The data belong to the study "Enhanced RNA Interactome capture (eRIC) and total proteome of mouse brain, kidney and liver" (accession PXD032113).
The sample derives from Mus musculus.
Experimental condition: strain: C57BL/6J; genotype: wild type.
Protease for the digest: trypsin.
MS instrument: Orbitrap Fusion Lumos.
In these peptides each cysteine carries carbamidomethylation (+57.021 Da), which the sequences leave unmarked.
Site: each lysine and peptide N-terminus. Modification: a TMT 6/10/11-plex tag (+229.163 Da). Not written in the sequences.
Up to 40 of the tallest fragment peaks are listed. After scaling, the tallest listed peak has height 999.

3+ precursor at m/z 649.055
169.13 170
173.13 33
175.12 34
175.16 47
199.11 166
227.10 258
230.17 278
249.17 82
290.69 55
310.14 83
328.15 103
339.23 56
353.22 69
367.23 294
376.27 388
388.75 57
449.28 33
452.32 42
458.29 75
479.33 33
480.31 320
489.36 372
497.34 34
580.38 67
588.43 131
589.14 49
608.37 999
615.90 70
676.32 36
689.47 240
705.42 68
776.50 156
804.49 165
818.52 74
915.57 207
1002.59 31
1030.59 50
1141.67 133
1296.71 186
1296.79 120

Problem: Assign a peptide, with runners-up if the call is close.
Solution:
* HLQPVPEPETVLK, probability 99%

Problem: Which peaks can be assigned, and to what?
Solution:
mz,ion
376.27,y1 +K
489.36,y2 +L
588.43,y3 +V
689.47,y4 +T
818.52,y5 +E
915.57,y6 +P
458.29,y6++
1141.67,y8 +PE
367.23,b1 +H
480.31,b2 +L
608.37,b3 +Q
705.42,b4 +P
353.22,b4++
804.49,b5 +V
1030.59,b7 +PE
449.28,y6-H2O++
339.23,a1
452.32,a2
580.38,a3
776.50,a5
1002.59,a7
199.11,int. PE-CO
227.10,int. PE
310.14,int. PET-H2O
328.15,int. PET
230.17,cleaved tag

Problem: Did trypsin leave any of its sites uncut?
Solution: There are none.

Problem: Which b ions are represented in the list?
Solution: b1, b2, b3, b4, b5 and b7.

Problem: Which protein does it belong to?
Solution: Iron-responsive element-binding protein 2 (Ireb2, Q811J3), residues 205 to 217.